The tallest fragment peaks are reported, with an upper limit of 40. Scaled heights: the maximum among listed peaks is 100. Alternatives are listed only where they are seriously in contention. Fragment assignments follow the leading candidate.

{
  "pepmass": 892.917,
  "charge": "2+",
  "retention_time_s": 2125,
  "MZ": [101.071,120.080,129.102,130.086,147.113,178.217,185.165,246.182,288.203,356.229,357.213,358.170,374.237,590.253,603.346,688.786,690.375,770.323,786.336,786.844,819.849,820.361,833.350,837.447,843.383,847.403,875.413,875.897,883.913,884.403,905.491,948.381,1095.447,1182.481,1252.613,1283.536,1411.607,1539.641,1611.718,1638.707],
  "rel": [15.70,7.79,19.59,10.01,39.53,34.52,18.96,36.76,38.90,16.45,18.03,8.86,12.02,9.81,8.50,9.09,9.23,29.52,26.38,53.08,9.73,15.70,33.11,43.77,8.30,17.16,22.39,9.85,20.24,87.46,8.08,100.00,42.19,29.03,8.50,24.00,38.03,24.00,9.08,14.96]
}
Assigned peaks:
147.113	y1
246.182	y2
374.237	y3
603.346	y5
690.375	y6
837.447	y7
590.253	b4
833.350	b6
948.381	b7
1095.447	b8
1182.481	b9
1283.536	b10
1411.607	b11
1539.641	b12
770.323	b12++
1638.707	b13
819.849	b13++
129.102	y1-H2O
130.086	y1-NH3
356.229	y3-H2O
357.213	y3-NH3
1611.718	y13-NH3
883.913	parent-H2O++
884.403	parent-NH3++
358.170	internal TQQ
101.071	imm Q
120.080	imm F
820.361	b13++ isotope
Suggested sequence: RC(cam)C(cam)LGWDFSTQQVK
ID confidence: very high
Next best: n/a
Explained intensity: 74%
Bond coverage: 9 of 13
Observed mass: 1783.819 Da
Order not shown by the fragments: R1-L4, G5-W6

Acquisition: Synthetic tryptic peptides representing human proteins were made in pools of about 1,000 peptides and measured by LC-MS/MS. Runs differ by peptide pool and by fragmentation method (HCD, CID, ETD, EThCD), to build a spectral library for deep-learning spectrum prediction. Recorded for this sample: run type: standard; material: synthetic tryptic peptide pool. Run on Orbitrap Fusion ETD, fragmented with HCD. The peptides are synthetic standards.